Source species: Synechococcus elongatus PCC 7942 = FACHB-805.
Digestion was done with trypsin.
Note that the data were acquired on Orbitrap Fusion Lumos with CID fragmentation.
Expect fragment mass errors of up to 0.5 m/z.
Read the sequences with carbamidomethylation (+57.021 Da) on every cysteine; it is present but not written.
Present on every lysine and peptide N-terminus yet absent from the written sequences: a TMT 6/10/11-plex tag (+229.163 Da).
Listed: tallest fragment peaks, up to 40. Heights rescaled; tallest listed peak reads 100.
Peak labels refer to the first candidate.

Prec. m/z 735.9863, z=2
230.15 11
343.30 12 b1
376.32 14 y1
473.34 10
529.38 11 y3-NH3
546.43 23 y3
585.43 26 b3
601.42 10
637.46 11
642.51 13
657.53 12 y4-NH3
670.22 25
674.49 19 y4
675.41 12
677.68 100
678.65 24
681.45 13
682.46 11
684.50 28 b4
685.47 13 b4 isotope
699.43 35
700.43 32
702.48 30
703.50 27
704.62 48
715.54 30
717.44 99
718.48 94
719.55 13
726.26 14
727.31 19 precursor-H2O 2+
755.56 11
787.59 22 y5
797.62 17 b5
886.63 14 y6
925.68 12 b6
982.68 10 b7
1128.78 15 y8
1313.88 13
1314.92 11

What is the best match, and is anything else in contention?
ILEVLQGLK (near certain)

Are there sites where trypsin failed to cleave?
Missed cleavages: none.

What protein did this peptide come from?
Ferric uptake regulator, FUR family (Synpcc7942_0817, Q31Q20), residues 12 to 20.